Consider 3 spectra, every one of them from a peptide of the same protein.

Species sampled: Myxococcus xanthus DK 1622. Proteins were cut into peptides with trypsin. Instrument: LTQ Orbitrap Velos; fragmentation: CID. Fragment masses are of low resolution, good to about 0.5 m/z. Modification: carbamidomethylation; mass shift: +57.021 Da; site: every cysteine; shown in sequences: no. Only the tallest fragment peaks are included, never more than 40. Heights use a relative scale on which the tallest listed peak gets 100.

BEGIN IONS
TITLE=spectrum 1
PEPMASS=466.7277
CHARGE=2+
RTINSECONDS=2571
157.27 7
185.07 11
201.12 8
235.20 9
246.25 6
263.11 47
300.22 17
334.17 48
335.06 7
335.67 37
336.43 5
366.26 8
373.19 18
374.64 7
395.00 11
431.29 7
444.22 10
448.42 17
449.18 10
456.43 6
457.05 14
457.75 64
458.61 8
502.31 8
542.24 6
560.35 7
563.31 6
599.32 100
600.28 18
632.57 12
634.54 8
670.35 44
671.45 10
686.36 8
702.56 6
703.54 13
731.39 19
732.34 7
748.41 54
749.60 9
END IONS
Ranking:
* FDAPEPTR (confidence 0.99)
Assigned peaks:
599.32 y5
457.75 parent-H2O²⁺
334.17 b3
263.11 b2
670.35 y6
335.67 y6²⁺
600.28 y5 iso1
373.19 y3
300.22 y5²⁺
671.45 y6 iso1
235.20 a2
502.31 y4
560.35 b5
431.29 b4
542.24 b5-H2O

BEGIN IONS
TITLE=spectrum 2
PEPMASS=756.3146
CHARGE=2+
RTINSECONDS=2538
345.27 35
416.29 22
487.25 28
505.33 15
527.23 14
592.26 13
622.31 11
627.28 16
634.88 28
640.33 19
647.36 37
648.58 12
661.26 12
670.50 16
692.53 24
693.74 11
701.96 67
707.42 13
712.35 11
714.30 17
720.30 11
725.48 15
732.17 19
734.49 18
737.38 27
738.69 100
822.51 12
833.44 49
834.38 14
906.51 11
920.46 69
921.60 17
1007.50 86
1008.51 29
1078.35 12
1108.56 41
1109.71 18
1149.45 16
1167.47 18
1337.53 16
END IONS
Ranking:
* GDACTSSADCAAGLR (confidence 0.99)
Assigned peaks:
1007.50 y10
920.46 y9
833.44 y8
1108.56 y11
647.36 y6
345.27 y3
1008.51 y10 iso1
487.25 y5 or b5-H2O
634.88 y12²⁺
416.29 y4
1167.47 b12
1109.71 y11 iso1
921.60 y9 iso1
1149.45 b12-H2O
1337.53 b14
670.50 y13²⁺
505.33 b5
834.38 y8 iso1
592.26 b6
1078.35 b11-H2O
661.26 b7-H2O

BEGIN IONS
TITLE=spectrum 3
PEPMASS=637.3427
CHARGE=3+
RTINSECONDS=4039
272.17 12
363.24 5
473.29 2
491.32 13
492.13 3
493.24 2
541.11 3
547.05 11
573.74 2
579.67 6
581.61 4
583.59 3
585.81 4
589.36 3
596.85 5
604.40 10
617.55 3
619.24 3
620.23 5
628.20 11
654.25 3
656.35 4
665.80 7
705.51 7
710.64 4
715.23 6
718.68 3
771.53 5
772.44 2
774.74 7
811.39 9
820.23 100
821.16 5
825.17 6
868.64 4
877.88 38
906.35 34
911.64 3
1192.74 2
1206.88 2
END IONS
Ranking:
* VGDPIVHPLGGYTLQTSR (confidence 0.99)
Assigned peaks:
820.23 y15²⁺
877.88 y16²⁺
906.35 y17²⁺
491.32 y4
272.17 b3
547.05 y15³⁺
604.40 y5
811.39 y15-H2O²⁺ or y15-NH3²⁺
705.51 y6
825.17 b16²⁺
715.23 y13²⁺
363.24 y3
596.85 y11²⁺
771.53 y14²⁺
710.64 b14²⁺
656.35 y12-H2O²⁺
492.13 y4 iso1
1192.74 y11
473.29 y4-H2O

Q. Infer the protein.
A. Lipoprotein (MXAN_1981, Q1DAV7).

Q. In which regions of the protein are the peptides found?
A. GDACTSSADCAAGLR (109-123), FDAPEPTR (156-163), VGDPIVHPLGGYTLQTSR (469-486).

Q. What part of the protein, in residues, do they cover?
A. 8% (41 of 497 residues).